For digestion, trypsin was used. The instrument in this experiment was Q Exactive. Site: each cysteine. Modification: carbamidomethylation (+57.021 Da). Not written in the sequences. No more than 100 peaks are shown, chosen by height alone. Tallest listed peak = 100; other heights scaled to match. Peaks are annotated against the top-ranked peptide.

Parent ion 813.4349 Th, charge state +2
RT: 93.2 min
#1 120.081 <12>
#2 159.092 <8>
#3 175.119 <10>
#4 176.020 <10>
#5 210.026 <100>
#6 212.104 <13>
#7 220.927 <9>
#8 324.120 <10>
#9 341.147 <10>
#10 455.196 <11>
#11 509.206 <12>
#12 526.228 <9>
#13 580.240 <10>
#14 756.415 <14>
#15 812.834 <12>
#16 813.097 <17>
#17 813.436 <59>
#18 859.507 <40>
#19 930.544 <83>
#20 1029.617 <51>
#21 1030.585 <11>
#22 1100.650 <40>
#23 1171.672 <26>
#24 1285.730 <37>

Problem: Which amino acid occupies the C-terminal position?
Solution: Arginine, symbol R.

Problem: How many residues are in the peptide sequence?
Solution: Number of residues: 16.

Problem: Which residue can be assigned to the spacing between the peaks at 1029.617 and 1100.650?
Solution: The distance between the peaks is 71.033, which fits the residue mass of alanine (A), 71.037.

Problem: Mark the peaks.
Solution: 175.119 = y1, 859.507 = y8, 930.544 = y9, 1029.617 = y10, 1100.650 = y11, 1171.672 = y12, 1285.730 = y13, 756.415 = y15++, 212.104 = b2, 341.147 = b3, 455.196 = b4, 526.228 = b5, 324.120 = b3-NH3, 509.206 = b5-NH3, 580.240 = b6-NH3, 813.436 = parent++

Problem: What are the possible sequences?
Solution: NPENAAVAATTGLLQR - 0.99

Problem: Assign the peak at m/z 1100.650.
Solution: You are looking at y11 at m/z 1100.650, which corresponds to the last 11 residues (AVAATTGLLQR), charge 1+.

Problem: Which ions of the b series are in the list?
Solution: b2, b3, b4 and b5.

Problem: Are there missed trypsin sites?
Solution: Zero.

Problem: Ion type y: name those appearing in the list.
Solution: y1, y8, y9, y10, y11, y12, y13 and y15.